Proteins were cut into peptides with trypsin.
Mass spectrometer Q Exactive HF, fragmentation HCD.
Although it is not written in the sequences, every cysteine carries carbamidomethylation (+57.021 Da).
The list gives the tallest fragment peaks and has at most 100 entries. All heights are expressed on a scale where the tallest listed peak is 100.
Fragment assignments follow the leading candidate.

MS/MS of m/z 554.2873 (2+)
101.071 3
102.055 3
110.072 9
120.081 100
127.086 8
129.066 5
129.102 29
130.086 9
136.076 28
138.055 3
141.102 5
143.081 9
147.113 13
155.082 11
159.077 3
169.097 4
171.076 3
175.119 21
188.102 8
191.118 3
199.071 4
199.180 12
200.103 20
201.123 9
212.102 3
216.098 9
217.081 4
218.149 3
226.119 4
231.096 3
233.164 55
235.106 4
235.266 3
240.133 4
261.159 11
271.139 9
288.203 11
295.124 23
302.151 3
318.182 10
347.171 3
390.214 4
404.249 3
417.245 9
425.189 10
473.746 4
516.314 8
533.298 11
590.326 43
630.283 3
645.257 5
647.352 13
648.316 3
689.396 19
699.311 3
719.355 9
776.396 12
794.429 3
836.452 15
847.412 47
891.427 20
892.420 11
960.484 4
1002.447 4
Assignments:
ion	m/z
imm. E	102.055
imm. F	120.081
y1-H2O	129.102
y1-NH3	130.086
y1	147.113
internal GAA	200.103
y2-NH3	201.123
y2	218.149
a2	233.164
b2	261.159
b3	318.182
y4	404.249
y5	533.298
y6	648.316
y7	719.355
y9	847.412
Top hit: FLGAADESVAK (confidence 99%)
Mods: none | Molecular formula: C49H78N12O17 | Mass error: -0.7 ppm | Matched intensity: 45% | Backbone bonds with an ion: 8 of 10 | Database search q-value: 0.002 | Peptide ends: one end was not made by the enzyme | Stretches of unproven order: F1-L2, S8-V9